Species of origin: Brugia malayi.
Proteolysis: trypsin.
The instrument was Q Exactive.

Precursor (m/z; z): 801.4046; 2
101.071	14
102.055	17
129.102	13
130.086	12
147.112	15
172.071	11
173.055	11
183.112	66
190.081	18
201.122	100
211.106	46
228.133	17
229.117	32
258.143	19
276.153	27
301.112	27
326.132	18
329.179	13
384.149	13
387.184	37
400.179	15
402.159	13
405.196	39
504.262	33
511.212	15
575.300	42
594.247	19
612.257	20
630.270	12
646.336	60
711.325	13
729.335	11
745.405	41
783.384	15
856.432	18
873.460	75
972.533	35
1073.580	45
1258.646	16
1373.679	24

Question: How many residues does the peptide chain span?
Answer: 15 amino acid residues.

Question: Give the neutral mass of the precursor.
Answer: 1600.795 Da. Working: subtract the proton mass 1.00728 from the m/z, then multiply by 2.

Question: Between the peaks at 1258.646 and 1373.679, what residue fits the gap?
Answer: Measured gap 115.033 versus residue mass 115.027: a match to aspartate (D).

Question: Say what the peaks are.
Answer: 101.071 [immonium Q] | 102.055 [a1] | 129.102 [y1-H2O] | 130.086 [y1-NH3] | 147.112 [y1] | 173.055 [internal DG] | 201.122 [a2] | 211.106 [b2-H2O] | 228.133 [internal VQ] | 229.117 [b2] | 258.143 [y2-H2O] | 276.153 [y2] | 301.112 [internal DGQ] | 326.132 [b3-H2O] | 329.179 [internal QTV] | 387.184 [y3-H2O] | 400.179 [internal VDGQ] | 402.159 [internal DGQT] | 405.196 [y3] | 504.262 [y4] | 511.212 [b5-H2O] | 575.300 [y5] | 612.257 [b6-H2O] | 630.270 [b6] | 646.336 [y6] | 711.325 [b7-H2O] | 729.335 [b7] | 745.405 [y7] | 856.432 [y8-NH3] | 873.460 [y8] | 972.533 [y9] | 1073.580 [y10] | 1258.646 [y12] | 1373.679 [y13]

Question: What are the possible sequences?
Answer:
1) EVDGQTVQVAAVEEK [confident, 99%]

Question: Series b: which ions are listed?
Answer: b2, b6 and b7.